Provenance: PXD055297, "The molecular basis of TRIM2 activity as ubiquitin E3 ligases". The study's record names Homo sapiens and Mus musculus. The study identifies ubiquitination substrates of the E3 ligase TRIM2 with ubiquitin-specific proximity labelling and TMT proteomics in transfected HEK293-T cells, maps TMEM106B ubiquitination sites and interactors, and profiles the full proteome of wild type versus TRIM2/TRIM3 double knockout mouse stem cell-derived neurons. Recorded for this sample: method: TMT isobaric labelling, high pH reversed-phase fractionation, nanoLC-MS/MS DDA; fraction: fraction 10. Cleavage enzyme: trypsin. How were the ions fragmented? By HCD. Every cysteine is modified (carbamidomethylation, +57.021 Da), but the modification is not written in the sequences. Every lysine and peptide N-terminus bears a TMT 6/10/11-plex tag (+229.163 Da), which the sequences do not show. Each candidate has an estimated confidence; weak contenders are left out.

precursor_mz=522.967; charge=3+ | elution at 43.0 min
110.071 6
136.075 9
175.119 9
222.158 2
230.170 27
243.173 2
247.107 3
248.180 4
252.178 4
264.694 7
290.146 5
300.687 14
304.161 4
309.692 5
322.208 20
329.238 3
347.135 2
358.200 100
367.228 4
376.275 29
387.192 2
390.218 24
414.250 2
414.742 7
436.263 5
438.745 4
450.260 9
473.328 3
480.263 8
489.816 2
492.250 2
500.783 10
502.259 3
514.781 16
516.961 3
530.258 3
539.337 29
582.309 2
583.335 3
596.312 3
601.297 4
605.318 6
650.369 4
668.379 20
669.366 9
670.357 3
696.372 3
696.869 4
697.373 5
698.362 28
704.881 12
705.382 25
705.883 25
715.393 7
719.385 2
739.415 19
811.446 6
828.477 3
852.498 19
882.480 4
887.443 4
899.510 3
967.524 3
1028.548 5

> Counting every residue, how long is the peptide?
Length: 9 residues.

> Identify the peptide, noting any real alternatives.
1. VRDDIAEYK, probability 99%

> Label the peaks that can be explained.
mz,ion
358.200,b4++
376.275,y1
539.337,y2
698.362,b4-NH3
230.170,whole tag
668.379,y3
852.498,y5
739.415,y4
514.781,b7++
300.687,b3++
136.075,Y immonium
450.260,b6++
414.742,b5++
715.393,b4
811.446,b5-NH3
1028.548,b7
882.480,b6-NH3
650.369,y3-H2O
583.335,b3-NH3
329.238,b1
899.510,b6
967.524,y6
596.312,b8++
828.477,b5
516.961,prec-H2O+++
243.173,b2++

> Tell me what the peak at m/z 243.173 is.
The peak at m/z 243.173 is assigned to b2++, which represents the first 2 residues (VR), charge 2+.

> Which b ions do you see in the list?
b1, b2, b3, b4, b5, b6, b7 and b8.

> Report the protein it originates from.
Bystin (Bysl, O54825, Mus musculus), residues 257 to 265.